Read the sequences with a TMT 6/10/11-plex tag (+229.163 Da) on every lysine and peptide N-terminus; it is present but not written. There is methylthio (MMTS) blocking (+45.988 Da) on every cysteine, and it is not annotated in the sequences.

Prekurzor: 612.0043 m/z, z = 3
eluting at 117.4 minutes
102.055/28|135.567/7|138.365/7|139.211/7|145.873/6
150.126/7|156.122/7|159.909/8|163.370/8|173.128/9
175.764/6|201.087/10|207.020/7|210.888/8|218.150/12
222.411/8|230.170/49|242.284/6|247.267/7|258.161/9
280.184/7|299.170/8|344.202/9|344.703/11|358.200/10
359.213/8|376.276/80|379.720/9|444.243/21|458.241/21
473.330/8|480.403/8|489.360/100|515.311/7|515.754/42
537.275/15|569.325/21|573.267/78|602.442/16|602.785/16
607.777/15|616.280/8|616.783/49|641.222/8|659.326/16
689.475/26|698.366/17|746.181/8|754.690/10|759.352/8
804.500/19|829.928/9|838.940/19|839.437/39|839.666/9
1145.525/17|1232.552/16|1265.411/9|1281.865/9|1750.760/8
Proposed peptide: ERAEAEDDSILK
ID confidence: 0.99
Could also be: n/a
Elemental formula: C72[13C]8H134N18[15N]2O28; Calculated monoisotopic mass: 1832.9886 Da; Intensity explained: 62%; Backbone bonds with an ion: 9 of 11; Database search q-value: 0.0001; Protein match: ATP synthase F(0) complex subunit e, mitochondrial (LOC108178113, G1U6B4); Position in protein: 60-71; Measured neutral mass: 1832.991 Da; Order not shown by the fragments: A3-E4, A5-E6
Fragment matches:
- y1, 376.28
- y2, 489.36
- y3, 602.44
- y4, 689.48
- y5, 804.50
- b1, 359.21
- b2, 515.31
- b2++, 258.16
- b4++, 358.20
- b6++, 458.24
- b7++, 515.75
- b8, 1145.53
- b8++, 573.27
- b9, 1232.55
- b9++, 616.78
- b3-NH3, 569.33
- b4-NH3, 698.37
- b9-H2O++, 607.78
- int AE, 201.09
- Imm-E, 102.06
- cleaved tag, 230.17

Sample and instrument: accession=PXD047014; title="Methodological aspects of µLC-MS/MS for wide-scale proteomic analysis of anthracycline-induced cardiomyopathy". The sample was sourced from Oryctolagus cuniculus. The study tests whether microflow LC-MS/MS can replace nanoflow LC-MS/MS for deep TMT-based proteomics, applied to rabbit left ventricular myocardium from severe daunorubicin-induced cardiomyopathy. Three daunorubicin-treated and three saline control rabbits were TMT-labelled, pooled, and analysed after 1D or 2D (high-pH fractionation) separation. Recorded for this sample: strain: New Zealand White; material: left ventricular myocardium; tmt channels: daunorubicin-treated and saline control, 3 animals each. Proteolysis was carried out with trypsin. MS2 spectra: HCD, acquired on Q Exactive.